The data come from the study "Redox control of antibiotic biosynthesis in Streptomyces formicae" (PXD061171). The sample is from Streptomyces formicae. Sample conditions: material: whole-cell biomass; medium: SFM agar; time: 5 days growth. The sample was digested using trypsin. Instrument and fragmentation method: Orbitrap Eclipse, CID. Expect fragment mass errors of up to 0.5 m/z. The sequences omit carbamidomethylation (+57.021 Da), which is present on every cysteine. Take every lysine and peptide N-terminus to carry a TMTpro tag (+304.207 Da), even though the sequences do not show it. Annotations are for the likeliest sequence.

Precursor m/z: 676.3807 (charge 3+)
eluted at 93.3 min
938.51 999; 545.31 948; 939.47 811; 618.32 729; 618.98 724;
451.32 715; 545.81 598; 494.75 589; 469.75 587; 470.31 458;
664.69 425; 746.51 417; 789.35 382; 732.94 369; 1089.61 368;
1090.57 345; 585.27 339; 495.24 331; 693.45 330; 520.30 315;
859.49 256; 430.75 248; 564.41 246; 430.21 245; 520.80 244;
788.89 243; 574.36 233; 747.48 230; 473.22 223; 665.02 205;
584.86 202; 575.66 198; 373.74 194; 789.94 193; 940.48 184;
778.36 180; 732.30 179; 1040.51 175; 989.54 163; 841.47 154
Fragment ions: b4^2+ at 373.74, y10^2+ at 469.75, y5 at 473.22, y11^2+ at 520.30, y12^2+ or b8-18^2+ at 584.86, b4 at 746.51, b4 13C at 747.48, b12^2+ at 778.36, y9 at 841.47, b5 at 859.49, y10 at 938.51, b7 at 1089.61
Proposed sequence: WALALETPDGPVGGLAR
Conf.: 0.90
Modifications: only the fixed ones; Monoisotopic mass: 2026.1172 Da; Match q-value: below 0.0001